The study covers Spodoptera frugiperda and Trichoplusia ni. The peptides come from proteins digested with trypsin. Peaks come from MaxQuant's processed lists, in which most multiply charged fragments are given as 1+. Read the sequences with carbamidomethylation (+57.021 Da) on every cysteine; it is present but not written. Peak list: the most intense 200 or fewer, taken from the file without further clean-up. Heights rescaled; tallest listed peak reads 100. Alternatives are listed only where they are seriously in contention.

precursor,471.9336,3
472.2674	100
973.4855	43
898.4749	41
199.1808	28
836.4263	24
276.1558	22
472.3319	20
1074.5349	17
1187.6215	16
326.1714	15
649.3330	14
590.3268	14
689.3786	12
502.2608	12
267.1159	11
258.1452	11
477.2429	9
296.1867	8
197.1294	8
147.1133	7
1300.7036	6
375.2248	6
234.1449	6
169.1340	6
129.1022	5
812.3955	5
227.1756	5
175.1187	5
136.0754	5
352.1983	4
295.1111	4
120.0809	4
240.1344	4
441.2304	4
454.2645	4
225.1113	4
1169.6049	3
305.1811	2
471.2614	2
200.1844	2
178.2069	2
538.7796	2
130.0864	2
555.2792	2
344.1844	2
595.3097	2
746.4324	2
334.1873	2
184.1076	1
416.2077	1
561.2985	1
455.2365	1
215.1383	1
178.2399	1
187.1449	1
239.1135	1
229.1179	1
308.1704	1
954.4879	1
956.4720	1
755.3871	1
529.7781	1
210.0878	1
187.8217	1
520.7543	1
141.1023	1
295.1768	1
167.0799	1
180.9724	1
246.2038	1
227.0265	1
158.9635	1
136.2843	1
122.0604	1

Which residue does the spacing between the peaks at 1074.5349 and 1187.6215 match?
The gap equals 113.0866 and corresponds to leucine or isoleucine (L/I), which has a residue mass of 113.0841.

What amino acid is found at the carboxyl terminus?
K, lysine.

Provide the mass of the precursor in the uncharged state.
1412.779 Da, found by subtracting 1.00728 from the m/z and multiplying the difference by 3.

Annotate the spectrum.
imm(F) 120.0809; y1-H2O+ 129.1022; y1-NH3+ 130.0864; y1+ 147.1133; a2+ 199.1808; a2+ M+1 200.1844; b2+ 227.1756; y2+ 234.1449; y3+ 305.1811; LTH-H2O internal 334.1873; LTH internal 352.1983; y5+ 561.2985; y7+ 836.4263; y8+ 973.4855; y9+ 1074.5349; y10-H2O+ 1169.6049; y10+ 1187.6215; y11+ 1300.7036

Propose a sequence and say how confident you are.
1. LILTHFQQQASK, probability 0.99

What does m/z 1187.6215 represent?
The ion at m/z 1187.6215 is y10+, corresponding to the last 10 residues (LTHFQQQASK), charge 1+.

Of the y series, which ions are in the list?
y1, y2, y3, y5, y7, y8, y9, y10 and y11.

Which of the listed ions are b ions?
b2.